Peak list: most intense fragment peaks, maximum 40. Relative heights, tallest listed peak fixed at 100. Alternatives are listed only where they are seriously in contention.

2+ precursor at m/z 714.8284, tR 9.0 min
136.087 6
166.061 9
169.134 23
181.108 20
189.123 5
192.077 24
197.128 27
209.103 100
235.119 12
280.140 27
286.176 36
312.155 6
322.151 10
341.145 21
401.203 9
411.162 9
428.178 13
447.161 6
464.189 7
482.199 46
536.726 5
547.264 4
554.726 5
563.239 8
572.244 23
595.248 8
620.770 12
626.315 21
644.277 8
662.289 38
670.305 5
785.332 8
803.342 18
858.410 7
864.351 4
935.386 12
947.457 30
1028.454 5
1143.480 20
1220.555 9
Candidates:
- AHASDPHSPQDPVA (99%)
Formula: C60H89N19O22 | Monoisotopic mass: 1427.6430 Da | Error: -0.5 ppm | Share of listed intensity explained: 86% | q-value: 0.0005 | Protein match: Oocyte-expressed protein homolog (OOEP, A6NGQ2) | Organism: Homo sapiens | Precursor neutral mass: 1427.642 Da
Fragment matches: int PV-CO = 169.134, a_2 = 181.108, y_2 = 189.123, int PV = 197.128, b_2 = 209.103, int PH = 235.119, b_3 = 280.140, y_3 = 286.176, int DPV = 312.155, int PHS = 322.151, int PQD = 341.145, y_4 = 401.203, int HASD = 411.162, int SPQD = 428.178, b_5-H2O = 464.189, b_5 = 482.199, int PHSPQ = 547.264, b_11-H2O^2+ = 563.239, b_11^2+ = 572.244, b_12^2+ = 620.770, y_6 = 626.315, int PHSPQD = 662.289, b_13^2+ = 670.305, b_8-H2O = 785.332, b_8 = 803.342, y_9 = 947.457, b_10 = 1028.454, b_11 = 1143.480, y_12 = 1220.555

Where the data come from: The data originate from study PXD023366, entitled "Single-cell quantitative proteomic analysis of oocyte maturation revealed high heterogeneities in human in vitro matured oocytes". The sample under study is from Homo sapiens. Conditions of this sample: material: oocyte (single cell); time: metaphase II; treatment: in vitro maturation. The protein sample was treated with trypsin for digestion. Setup: Q Exactive HF, HCD.